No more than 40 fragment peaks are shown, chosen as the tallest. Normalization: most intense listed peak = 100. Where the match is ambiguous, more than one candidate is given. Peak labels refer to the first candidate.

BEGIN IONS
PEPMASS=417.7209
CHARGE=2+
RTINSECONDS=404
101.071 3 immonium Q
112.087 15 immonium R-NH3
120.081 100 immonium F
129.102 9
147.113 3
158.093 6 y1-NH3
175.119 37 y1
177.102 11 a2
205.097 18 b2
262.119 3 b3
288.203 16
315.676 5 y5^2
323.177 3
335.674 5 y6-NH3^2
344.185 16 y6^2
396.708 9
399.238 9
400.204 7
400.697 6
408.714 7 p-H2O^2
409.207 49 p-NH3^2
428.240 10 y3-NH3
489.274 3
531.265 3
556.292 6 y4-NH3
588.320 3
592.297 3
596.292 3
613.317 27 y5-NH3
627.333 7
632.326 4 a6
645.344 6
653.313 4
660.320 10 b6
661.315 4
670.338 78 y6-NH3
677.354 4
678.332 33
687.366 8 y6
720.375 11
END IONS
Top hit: FGGQNRR [probable]
Molecular formula: C34H55N15O10
Monoisotopic mass: 833.4256 Da
Mass error: +1.9 ppm
Matched intensity: 74%
Source protein: Polyribonucleotide nucleotidyltransferase (pnp, B2UNA9)
Position in protein: 394-400
Protein's organism: Akkermansia muciniphila
Observed mass: 833.427 Da

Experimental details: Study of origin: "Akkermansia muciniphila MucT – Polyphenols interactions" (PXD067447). Species of origin: Akkermansia muciniphila ATCC BAA-835. Peptides were produced with trypsin as the protease. The peptide ions were fragmented by HCD; the mass spectrometer was Orbitrap Exploris 480.